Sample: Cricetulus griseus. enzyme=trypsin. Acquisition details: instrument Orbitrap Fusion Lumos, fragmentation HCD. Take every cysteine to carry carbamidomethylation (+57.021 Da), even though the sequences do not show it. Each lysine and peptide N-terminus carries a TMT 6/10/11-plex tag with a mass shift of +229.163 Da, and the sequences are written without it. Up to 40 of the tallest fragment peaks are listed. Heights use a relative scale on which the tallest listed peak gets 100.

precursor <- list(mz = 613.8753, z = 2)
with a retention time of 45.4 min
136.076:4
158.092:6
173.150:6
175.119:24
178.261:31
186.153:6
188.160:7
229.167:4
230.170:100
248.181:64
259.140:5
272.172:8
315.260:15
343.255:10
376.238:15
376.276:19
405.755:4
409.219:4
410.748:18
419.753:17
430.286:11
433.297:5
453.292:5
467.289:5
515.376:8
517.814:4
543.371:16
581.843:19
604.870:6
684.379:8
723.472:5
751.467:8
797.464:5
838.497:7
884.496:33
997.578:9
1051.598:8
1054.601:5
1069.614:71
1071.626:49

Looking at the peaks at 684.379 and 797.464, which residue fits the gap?
The residue mass of leucine or isoleucine (L/I) is 113.084, which matches the gap of 113.085.

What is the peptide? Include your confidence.
1. ISLAHSLTR (prob. 0.99)

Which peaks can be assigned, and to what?
intact tag 230.170; y(8) 884.496; y(1) 175.119; b(6)-H2O²⁺ 410.748; b(6)²⁺ 419.753; b(3) 543.371; a(1) 315.260; b(5)²⁺ 376.238; b(2) 430.286; b(1) 343.255; b(5) 751.467; a(3) 515.376; y(6) 684.379; b(6) 838.497; p-H2O²⁺ 604.870; y(1)-NH3 158.092; y(7) 797.464; a(5) 723.472; y(2)-NH3 259.140; b(7)-H2O²⁺ 467.289; b(8)-H2O²⁺ 517.814; int. SLAH 409.219

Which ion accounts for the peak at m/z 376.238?
Identity of m/z 376.238: b(5)²⁺ - the first 5 residues (ISLAH), charge 2+.

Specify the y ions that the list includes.
y1, y6, y7 and y8.

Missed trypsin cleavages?
Zero missed sites.